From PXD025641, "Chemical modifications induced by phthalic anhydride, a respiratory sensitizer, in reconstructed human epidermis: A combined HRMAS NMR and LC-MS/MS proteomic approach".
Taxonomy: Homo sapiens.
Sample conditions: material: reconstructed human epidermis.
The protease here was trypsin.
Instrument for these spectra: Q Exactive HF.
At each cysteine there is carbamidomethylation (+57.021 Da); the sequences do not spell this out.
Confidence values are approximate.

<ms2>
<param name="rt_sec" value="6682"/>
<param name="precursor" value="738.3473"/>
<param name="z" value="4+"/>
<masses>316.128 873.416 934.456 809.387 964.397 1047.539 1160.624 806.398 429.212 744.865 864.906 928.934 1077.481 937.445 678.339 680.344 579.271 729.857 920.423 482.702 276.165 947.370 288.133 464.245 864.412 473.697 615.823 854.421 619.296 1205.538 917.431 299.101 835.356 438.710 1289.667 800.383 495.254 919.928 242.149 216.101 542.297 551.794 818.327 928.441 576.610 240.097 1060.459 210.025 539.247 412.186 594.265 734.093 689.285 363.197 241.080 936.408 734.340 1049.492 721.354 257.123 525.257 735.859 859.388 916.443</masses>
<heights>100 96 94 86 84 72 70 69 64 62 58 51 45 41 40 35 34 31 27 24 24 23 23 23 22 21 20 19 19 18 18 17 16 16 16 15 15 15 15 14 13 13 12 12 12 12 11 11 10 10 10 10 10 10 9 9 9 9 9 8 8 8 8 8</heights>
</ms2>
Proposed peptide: QYREEEELQQEEEQLLGEERETR (prob. 99%)
Modifications: none; Chemical formula: C121H192N36O50; Matched intensity: 52%; Protein: Trichohyalin (TCHH, Q07283); Residues: 1049-1071; Organism: Homo sapiens
What each peak is: 276.165 -> y(2), 438.710 -> y(7)^2+, 495.254 -> y(8)^2+, 551.794 -> y(9)^2+, 615.823 -> y(10)^2+, 680.344 -> y(11)^2+, 744.865 -> y(12)^2+, 809.387 -> y(13)^2+, 873.416 -> y(14)^2+, 937.445 -> y(15)^2+, 835.356 -> b(6), 964.397 -> b(7), 482.702 -> b(7)^2+, 1077.481 -> b(8), 539.247 -> b(8)^2+, 1205.538 -> b(9), 859.388 -> y(7)-NH3, 735.859 -> y(12)-H2O^2+, 800.383 -> y(13)-H2O^2+, 864.412 -> y(14)-H2O^2+, 864.906 -> y(14)-NH3^2+, 928.441 -> y(15)-H2O^2+, 928.934 -> y(15)-NH3^2+, 689.285 -> b(5)-NH3, 818.327 -> b(6)-NH3, 947.370 -> b(7)-NH3, 473.697 -> b(7)-H2O^2+, 1060.459 -> b(8)-NH3, 594.265 -> b(9)-H2O^2+, 936.408 -> a(7), 1049.492 -> a(8), 734.093 -> precursor-NH3^4+, 242.149 -> int(LQ), 257.123 -> int(QQ), 734.340 -> precursor-NH3^4+ isotope
Likely also present: WELLQQVDTSTR (2+, m/z 738.38): 316.128 -> b(2), 363.197 -> y(3), 429.212 -> b(3), 464.245 -> y(4), 542.297 -> b(4), 579.271 -> y(5), 678.339 -> y(6), 806.398 -> y(7), 934.456 -> y(8), 1047.539 -> y(9), 1160.624 -> y(10), 1289.667 -> y(11)